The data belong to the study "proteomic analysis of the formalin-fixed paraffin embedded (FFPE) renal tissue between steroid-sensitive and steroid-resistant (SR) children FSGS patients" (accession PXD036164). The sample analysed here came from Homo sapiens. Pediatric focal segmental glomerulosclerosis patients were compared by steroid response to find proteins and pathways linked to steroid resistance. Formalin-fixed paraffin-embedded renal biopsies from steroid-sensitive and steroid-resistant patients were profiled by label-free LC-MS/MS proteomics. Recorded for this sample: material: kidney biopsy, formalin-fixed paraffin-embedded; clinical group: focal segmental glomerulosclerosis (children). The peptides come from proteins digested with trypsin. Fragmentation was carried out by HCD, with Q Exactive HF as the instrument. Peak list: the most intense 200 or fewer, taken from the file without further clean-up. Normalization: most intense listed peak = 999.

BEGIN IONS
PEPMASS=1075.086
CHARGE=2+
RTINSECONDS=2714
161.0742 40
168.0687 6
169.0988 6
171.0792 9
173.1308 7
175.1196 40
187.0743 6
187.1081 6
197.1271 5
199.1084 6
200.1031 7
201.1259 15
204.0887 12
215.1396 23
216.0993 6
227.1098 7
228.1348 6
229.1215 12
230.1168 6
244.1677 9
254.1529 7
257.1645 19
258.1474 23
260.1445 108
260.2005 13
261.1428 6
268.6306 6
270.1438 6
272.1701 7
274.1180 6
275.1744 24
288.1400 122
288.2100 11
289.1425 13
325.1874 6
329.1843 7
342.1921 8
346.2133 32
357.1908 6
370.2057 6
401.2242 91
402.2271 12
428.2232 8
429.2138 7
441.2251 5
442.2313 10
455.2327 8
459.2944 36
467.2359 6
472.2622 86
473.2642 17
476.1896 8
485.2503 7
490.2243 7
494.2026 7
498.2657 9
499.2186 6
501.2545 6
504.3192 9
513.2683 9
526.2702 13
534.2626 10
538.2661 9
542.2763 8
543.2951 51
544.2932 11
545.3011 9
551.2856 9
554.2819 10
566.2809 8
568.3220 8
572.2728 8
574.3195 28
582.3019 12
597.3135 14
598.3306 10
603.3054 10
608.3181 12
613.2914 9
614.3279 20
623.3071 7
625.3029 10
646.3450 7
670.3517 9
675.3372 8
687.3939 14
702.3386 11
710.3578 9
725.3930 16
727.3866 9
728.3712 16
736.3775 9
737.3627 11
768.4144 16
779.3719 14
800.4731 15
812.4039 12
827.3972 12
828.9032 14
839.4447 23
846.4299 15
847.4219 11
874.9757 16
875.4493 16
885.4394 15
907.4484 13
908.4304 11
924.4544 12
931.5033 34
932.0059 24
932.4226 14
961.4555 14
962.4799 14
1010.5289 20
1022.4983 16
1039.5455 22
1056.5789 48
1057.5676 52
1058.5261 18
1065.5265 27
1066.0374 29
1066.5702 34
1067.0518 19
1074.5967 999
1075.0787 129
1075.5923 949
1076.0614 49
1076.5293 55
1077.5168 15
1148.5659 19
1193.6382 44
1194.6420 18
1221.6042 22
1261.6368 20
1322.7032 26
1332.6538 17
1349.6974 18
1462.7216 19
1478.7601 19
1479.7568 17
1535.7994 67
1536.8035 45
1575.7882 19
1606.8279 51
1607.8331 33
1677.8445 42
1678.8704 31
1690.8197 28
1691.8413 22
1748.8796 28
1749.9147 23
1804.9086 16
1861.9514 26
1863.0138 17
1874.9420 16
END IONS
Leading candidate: (cam)-MVLAAAGGVEHQQLLDLAQK, 75%
Neutral mass: 2148.157 Da
Marked peaks: y2 = 275.1744, y3 = 346.2133, y4 = 459.2944, y5 = 574.3195, y6 = 687.3939, y7 = 800.4731, y10 = 1193.6382, y11 = 1322.7032, y14 = 1535.7994, y14 2+ = 768.4144, y15 = 1606.8279, y16 2+ = 839.4447, y17 2+ = 874.9757, y18 2+ = 931.5033, b2 = 288.1400, b3 = 401.2242, b4 = 472.2622, b5 = 543.2951, b6 = 614.3279, b8 = 728.3712, b12 = 1221.6042, b13 2+ = 675.3372, b14 = 1462.7216, b18 = 1874.9420, y2-NH3 = 258.1474, y3-NH3 = 329.1843, b8-H2O = 710.3578, b11-H2O 2+ = 538.2661, b13-NH3 = 1332.6538, a1 = 161.0742, a2 = 260.1445, precursor-NH3 2+ = 1066.5702, precursor 2+ = 1075.0787, AQ internal = 200.1031, QQL internal = 370.2057, b2 isotope = 289.1425, b3 isotope = 402.2271, b4 isotope = 473.2642, b5 isotope = 544.2932, y18 2+ isotope = 932.0059, y10 isotope = 1194.6420, y14 isotope = 1536.8035, y15 isotope = 1607.8331